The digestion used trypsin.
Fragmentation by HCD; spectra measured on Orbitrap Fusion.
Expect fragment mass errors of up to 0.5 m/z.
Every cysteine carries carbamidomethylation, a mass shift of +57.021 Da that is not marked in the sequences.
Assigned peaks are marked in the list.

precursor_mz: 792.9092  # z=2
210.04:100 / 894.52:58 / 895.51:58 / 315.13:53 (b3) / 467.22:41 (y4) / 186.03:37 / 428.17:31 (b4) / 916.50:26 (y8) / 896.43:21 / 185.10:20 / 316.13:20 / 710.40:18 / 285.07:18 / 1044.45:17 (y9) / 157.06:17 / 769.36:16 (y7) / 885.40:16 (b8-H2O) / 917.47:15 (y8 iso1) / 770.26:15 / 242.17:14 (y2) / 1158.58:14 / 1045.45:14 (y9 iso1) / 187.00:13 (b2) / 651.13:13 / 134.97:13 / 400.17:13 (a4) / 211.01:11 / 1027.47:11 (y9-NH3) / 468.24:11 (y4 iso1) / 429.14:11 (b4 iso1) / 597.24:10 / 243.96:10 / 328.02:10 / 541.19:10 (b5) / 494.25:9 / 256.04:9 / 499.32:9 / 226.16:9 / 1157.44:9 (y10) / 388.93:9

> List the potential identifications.
  ADQILQFSTNPQSK[Label:13C(6)15N(2)], 99%

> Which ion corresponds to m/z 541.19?
Identity of m/z 541.19: b5 - the first 5 residues (ADQIL), charge 1+.

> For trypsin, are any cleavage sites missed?
It has none.